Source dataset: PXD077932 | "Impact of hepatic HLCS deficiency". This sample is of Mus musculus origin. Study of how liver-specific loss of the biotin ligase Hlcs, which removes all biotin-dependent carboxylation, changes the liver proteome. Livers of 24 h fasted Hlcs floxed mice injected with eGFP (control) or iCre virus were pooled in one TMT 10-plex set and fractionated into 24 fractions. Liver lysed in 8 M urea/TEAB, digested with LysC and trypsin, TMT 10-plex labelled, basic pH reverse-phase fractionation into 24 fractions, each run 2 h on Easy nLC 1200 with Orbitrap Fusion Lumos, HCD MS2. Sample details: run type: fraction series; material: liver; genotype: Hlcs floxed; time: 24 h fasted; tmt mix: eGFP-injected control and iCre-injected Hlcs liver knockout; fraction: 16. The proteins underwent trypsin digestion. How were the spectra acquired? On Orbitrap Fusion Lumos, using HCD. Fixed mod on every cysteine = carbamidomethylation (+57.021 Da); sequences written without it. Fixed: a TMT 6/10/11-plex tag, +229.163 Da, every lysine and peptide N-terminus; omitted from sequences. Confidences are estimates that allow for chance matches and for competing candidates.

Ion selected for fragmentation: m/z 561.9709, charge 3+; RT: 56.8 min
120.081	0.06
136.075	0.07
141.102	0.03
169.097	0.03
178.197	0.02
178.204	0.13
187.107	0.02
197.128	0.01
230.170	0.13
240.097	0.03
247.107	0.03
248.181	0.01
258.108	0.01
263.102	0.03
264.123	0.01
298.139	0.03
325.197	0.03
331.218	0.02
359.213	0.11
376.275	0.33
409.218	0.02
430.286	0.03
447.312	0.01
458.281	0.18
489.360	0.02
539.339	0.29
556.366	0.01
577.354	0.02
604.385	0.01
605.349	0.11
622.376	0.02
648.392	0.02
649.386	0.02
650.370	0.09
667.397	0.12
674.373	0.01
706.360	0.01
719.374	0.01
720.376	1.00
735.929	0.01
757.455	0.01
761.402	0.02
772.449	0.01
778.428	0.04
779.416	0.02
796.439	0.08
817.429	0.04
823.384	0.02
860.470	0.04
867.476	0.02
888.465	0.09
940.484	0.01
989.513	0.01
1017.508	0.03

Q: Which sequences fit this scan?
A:
* EVFDPAEQYK, 0.99

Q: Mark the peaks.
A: y1 376.28 | y2 539.34 | y3 667.40 | y4 796.44 | y5 867.48 | b1 359.21 | b2 458.28 | b3 605.35 | b4 720.38 | b5 817.43 | b6 888.47 | b7 1017.51 | y3-18 649.39 | y3-17 650.37 | y4-18 778.43 | y4-17 779.42 | a1 331.22 | a2 430.29 | a3 577.35 | a6 860.47 | a7 989.51 | int(PA-28) 141.10 | int(PA) 169.10 | int(EQ-18) 240.10 | int(EQ) 258.11 | int(FD) 263.10 | int(PAE) 298.14 | imm. F 120.08 | imm. Y 136.08 | intact tag 230.17

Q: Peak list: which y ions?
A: y1, y2, y3, y4 and y5.

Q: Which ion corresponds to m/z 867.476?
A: Identity of m/z 867.476: y5 - the last 5 residues (AEQYK), charge 1+.

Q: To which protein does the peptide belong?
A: Caspase-6 (Casp6, O08738), residues 12 to 21.